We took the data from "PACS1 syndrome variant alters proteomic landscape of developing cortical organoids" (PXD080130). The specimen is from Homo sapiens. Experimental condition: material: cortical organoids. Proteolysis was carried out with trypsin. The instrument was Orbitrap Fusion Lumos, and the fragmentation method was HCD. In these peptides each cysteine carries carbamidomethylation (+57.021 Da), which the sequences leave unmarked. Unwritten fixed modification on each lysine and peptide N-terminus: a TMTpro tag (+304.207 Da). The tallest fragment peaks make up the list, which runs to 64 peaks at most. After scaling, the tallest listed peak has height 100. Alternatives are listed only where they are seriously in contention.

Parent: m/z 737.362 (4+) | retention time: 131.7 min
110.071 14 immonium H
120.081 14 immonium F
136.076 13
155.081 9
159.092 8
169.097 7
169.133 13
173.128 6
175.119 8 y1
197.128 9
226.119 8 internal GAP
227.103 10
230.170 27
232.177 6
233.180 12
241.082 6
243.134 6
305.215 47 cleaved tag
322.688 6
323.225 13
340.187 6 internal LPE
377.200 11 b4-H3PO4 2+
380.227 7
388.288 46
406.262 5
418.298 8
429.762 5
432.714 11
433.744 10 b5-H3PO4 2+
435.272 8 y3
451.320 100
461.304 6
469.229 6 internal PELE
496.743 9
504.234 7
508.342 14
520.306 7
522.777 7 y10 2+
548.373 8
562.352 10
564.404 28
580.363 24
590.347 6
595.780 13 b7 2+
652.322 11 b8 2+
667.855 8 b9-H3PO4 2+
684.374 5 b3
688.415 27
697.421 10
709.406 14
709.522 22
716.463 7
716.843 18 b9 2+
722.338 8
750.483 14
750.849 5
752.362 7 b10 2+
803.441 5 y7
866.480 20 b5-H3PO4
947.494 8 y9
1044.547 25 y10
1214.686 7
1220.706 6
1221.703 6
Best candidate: HQNS(ph)LPELEAAEAGAPGSGPVDLFR
ID confidence: 99%
Alternatives: -
PTMs: phosphorylation on S4; Elemental formula: C119[13C]7H198N33[15N]2O44P; Bonds covered: 10 of 24; From protein: Leukocyte receptor cluster member 1 (LENG1, Q96BZ8); Protein positions: 56-80; Protein's organism: Homo sapiens; Measured neutral mass: 2945.419 Da; Order not shown by the fragments: H1-N3, S4-E7, A11-A15, G17-S18, G19-D22, L23-F24